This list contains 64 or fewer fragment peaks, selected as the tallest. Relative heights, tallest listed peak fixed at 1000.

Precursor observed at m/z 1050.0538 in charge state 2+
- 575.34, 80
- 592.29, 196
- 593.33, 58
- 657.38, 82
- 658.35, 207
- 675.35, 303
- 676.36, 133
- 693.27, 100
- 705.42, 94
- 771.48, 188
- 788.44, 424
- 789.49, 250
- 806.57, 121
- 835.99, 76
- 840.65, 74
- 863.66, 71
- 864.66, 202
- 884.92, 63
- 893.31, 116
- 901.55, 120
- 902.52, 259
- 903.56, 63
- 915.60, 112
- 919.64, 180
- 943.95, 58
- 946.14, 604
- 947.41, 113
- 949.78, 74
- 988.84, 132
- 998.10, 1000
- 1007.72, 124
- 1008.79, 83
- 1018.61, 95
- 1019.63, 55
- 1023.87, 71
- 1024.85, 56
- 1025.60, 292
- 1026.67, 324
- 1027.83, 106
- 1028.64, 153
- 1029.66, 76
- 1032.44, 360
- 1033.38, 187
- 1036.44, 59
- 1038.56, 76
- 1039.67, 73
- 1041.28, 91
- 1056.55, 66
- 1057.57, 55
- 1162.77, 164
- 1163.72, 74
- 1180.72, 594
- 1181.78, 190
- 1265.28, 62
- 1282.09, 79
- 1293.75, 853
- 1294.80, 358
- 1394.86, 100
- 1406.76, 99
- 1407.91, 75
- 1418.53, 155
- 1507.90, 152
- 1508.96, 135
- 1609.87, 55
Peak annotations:
| m/z | ion |
|---|---|
| 705.42 | y8 |
| 1180.72 | y13 |
| 1293.75 | y14 +L |
| 1406.76 | y15 +I |
| 1507.90 | y16 +T |
| 835.99 | y17 2+ +Y |
| 893.31 | y18 2+ +N |
| 949.78 | y19 2+ +L |
| 592.29 | b5 |
| 693.27 | b6 +T |
| 806.57 | b7 +I |
| 919.64 | b8 +L |
| 1056.55 | b9 +H |
| 1394.86 | b13 |
| 1609.87 | b15 +TN |
| 1025.60 | y12-H2O |
| 575.34 | b5-NH3 |
| 675.35 | b6-H2O |
| 788.44 | b7-H2O |
| 901.55 | b8-H2O |
| 902.52 | b8-NH3 |
| 1038.56 | b9-H2O |
| 1028.64 | a9 |
| 1041.28 | precursor-H2O 2+ |
| 593.33 | b5 M+1 |
| 903.56 | b8-NH3 M+1 |
| 1057.57 | b9 M+1 |
| 1181.78 | y13 M+1 |
| 1294.80 | y14 M+1 |
| 1407.91 | y15 M+1 |
| 1508.96 | y16 M+1 |
Shortlist:
#1 [Carbamidomethyl]-SGLNYTILHPGALTNAAGSGK - 35%
Measured neutral mass: 2098.093 Da

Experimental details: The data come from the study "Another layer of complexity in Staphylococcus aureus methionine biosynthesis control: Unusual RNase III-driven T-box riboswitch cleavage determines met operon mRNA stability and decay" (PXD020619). The sample was obtained from Staphylococcus aureus subsp. aureus str. Newman. Recorded for this sample: strain: Newman; material: cells; medium: chemically defined medium without methionine; treatment: methionine addition after methionine deprivation; dose: 10 mM methionine; time: 240 min after methionine addition; method: Orbitrap Elite, label-free. Proteolysis: trypsin. How were the ions fragmented? By CID. Fragment tolerance: 0.5 m/z.